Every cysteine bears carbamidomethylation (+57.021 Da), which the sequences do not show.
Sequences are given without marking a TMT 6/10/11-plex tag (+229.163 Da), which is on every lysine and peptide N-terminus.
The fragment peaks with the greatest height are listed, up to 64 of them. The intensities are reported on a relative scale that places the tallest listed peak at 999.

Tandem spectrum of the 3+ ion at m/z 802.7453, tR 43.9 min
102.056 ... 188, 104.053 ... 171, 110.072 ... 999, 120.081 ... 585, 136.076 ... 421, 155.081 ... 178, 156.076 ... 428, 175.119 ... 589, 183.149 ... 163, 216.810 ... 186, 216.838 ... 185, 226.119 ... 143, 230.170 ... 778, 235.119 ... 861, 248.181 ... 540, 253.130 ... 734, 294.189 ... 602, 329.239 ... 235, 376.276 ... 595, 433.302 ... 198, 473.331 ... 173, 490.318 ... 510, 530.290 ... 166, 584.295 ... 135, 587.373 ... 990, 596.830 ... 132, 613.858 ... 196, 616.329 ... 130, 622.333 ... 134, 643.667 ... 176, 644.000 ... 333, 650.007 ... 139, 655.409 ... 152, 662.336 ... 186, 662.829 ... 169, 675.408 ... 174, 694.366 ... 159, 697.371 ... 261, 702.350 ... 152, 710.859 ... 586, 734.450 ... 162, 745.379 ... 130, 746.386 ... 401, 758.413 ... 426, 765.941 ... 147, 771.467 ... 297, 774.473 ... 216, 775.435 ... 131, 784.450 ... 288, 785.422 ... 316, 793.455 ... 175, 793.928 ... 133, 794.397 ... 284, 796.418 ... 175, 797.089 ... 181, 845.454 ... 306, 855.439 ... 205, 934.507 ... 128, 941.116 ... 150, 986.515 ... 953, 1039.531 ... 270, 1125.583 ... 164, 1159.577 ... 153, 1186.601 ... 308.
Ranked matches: {"YHIDLDPHFNDILGQHSR": 0.99}
Formula: C105[13C]4H161N30[15N]O31 | Intensity explained: 35% | Bonds covered: 9 of 17 | Organism: Rattus norvegicus | Order not fixed by the main ion series: Y1-H2, I3-D4, L5-D6, N10-I12, G14-S17
Peak identities:
| m/z | ion |
|---|---|
| 110.072 | imm(H) |
| 120.081 | imm(F) |
| 136.076 | imm(Y) |
| 175.119 | y1 |
| 230.170 | whole tag |
| 530.290 | b2 |
| 584.295 | y5 |
| 662.336 | y11^2+ |
| 697.371 | y6 |
| 702.350 | y12-17^2+ |
| 710.859 | y12^2+ |
| 758.413 | b4 |
| 855.439 | b12^2+ |
| 986.515 | b6 |
| 1039.531 | y9 |
| 1186.601 | y10 |

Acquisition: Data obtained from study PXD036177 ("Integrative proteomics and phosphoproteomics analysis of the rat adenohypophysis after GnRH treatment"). The analysed material came from Rattus norvegicus. Sample details: material: adenohypophysis; multiplexed conditions: negative control and GnRH (gonadorelin) treated. Proteins were digested with trypsin. MS2 spectra: HCD, acquired on Q Exactive HF.